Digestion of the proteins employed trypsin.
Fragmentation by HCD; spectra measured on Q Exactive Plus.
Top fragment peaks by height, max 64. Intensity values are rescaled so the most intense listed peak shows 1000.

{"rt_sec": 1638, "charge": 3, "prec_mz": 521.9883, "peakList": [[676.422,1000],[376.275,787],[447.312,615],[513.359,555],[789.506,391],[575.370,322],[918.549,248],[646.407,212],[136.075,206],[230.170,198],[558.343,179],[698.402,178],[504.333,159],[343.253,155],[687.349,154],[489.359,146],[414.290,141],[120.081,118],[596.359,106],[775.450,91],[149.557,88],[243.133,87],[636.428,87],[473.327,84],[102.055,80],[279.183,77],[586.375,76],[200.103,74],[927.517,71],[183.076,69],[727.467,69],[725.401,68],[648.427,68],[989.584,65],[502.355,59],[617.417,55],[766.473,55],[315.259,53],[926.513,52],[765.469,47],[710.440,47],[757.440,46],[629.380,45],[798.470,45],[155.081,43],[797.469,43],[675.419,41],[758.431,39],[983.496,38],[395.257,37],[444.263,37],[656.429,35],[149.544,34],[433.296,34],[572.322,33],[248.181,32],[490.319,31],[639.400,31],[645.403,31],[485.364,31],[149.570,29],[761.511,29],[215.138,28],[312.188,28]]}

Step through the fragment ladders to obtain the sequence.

The 3+ precursor ion, m/z 521.9883, has neutral mass 1562.943 Da.

Reading the y ions from the C-terminus, with water plus a proton (19.018) as the start:
y1 376.275: +357.257 = K(+229.16)
y2 447.312: +71.037 = A
y3 575.370: +128.058 = Q
y4 646.407: +71.037 = A
y5 775.450: +129.043 = E
Beyond the last y ion, up to the whole peptide (MH+): 788.50 = an unassigned stretch

Series: b; read from: N-terminus; start: a proton (1.007):
b1 343.253: +342.246 = L/I with the terminal +229.16
b2 414.290: +71.037 = A
b3 513.359: +99.069 = V
b4 676.422: +163.063 = Y
b5 789.506: +113.084 = L/I
b6 918.549: +129.043 = E
b7 989.584: +71.035 = A
The gap from the last b ion to the whole peptide (MH+, less water) is 556.36, which corresponds to an unassigned stretch

The matching peptide is [TMT6plex]-LAVYLEAQAK[TMT6plex]; 1562.944 Da is its calculated mass. Caveat: nothing in these steps tells L from I.

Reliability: 99%
Peak identities:
102.055 → Imm-E
136.075 → Imm-Y
200.103 → int. AQ
215.138 → int. LE-CO
230.170 → intact tag
243.133 → int. LE
315.259 → a1
343.253 → b1
376.275 → y1
414.290 → b2
447.312 → y2
485.364 → a3
513.359 → b3
558.343 → y3-NH3
575.370 → y3
629.380 → y4-NH3
646.407 → y4
648.427 → a4
676.422 → b4
757.440 → y5-H2O
761.511 → a5
775.450 → y5
789.506 → b5
918.549 → b6
989.584 → b7